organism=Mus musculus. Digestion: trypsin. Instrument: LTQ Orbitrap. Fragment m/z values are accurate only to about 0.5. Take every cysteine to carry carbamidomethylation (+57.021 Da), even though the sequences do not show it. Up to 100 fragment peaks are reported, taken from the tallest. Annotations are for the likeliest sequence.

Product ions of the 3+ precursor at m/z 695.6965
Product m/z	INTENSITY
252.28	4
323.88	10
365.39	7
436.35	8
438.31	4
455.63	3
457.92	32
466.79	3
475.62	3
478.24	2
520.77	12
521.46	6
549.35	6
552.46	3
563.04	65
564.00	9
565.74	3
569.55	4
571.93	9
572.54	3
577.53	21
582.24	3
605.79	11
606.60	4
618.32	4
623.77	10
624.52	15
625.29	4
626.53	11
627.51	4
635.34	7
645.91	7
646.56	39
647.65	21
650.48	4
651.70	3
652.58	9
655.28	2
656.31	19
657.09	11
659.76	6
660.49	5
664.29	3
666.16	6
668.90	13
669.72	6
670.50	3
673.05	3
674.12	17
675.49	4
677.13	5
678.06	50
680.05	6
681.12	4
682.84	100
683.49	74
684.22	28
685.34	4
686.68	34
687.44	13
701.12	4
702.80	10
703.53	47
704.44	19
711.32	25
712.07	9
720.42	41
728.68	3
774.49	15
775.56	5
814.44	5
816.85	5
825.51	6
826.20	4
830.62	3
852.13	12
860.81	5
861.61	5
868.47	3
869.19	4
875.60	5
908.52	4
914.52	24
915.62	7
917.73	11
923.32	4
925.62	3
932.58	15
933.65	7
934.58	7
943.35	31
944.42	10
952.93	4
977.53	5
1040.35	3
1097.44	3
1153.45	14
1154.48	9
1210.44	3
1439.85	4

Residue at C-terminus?
Arginine, R.

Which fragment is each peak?
mz,ion
252.28,y2
365.39,y3
436.35,y4
549.35,y5
646.56,y6
323.88,y6²⁺
703.53,y7
774.49,y8
875.60,y9
932.58,y10
466.79,y10²⁺
571.93,y12²⁺
701.12,y14²⁺
814.44,b7
1040.35,b9
520.77,b9²⁺
1153.45,b10
577.53,b10²⁺
1210.44,b11
605.79,b11²⁺
656.31,b12²⁺
1439.85,b14
720.42,b14²⁺
917.73,b18²⁺
914.52,y10-H2O
457.92,y10-H2O²⁺
563.04,y12-H2O²⁺
682.84,b13-H2O²⁺
711.32,b14-H2O²⁺
852.13,b17-H2O²⁺
943.35,b8 or y18²⁺
647.65,y6 13C
704.44,y7 13C
775.56,y8 13C
915.62,y10-H2O 13C
933.65,y10 13C
1154.48,b10 13C

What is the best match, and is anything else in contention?
ISMSHEEEPLGTAGPLALAR[Label:13C(6)]
Match probability: 0.99
Runners-up: none in contention

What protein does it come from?
Mannose-1-phosphate guanylyltransferase catalytic subunit beta (Gmppb, Q8BTZ7), residues 75 to 94.

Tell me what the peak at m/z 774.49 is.
Peak m/z 774.49 -> y8: the last 8 residues (AGPLALAR), charge 1+.

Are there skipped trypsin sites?
None.

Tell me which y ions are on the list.
y2, y3, y4, y5, y6, y7, y8, y9, y10, y12 and y14.